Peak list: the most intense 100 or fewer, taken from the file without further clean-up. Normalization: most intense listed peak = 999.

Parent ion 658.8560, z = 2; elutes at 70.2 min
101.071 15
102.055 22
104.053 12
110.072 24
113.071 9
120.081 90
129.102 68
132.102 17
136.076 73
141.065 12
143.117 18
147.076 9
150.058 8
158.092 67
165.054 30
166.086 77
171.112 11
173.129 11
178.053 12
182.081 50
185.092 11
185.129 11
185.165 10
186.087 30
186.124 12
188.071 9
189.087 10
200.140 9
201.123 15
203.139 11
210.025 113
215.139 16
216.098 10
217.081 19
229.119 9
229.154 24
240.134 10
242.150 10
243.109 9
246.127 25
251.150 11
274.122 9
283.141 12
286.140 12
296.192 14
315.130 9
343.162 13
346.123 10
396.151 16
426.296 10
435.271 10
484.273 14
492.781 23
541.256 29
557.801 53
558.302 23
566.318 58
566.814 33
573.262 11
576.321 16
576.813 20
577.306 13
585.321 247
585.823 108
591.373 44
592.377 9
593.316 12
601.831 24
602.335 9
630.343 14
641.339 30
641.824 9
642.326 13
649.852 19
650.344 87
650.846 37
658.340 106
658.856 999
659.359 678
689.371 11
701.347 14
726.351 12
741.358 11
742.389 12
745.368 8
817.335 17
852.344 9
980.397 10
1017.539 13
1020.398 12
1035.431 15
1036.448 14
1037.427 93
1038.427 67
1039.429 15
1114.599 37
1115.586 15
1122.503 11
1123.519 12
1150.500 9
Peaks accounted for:
- Imm-Q, 101.071
- Imm-F, 120.081
- a2, 158.092
- y1, 166.086
- b2, 186.087
- b3, 283.141
- internal-RLR, 426.296
- y3, 435.271
- y9-NH3++, 557.801
- y9-NH3++ M+1, 558.302
- y9++, 566.318
- b10++, 576.321
- y4, 591.373
- y4 M+1, 592.377
- b6-H2O, 593.316
- y10++, 601.831
- y10++ M+1, 602.335
- p-H2O++, 649.852
- p-NH3++, 650.344
- p-NH3++ M+1, 650.846
- p++, 658.856
- p++ M+1, 659.359
- y5-NH3, 689.371
- b7, 726.351
- y8-NH3, 1017.539
- y9-NH3, 1114.599
Sequence: NAPSLQDRLRF
Confidence in the match: very strong, 99%
PTMs: none | Formula: C57H93N19O17 | Theoretical neutral mass: 1315.6997 Da | Explained intensity: 57% | Bond coverage: 6 of 10 | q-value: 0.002 | Observed mass: 1315.697 Da | Order taken from the database: S4-D7, L9-R10

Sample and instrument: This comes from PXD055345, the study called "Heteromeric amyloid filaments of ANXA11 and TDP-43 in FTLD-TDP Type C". The sample material stems from Homo sapiens. Sample conditions: material: prefrontal cortex, sarkosyl-insoluble filament extract; clinical group: FTLD-TDP type C; extract: sarkosyl-insoluble, chymotrypsin digest; fraction: 1. For digestion, chymotrypsin was used. Instrument used: Q Exactive Plus. Fragmentation used: HCD.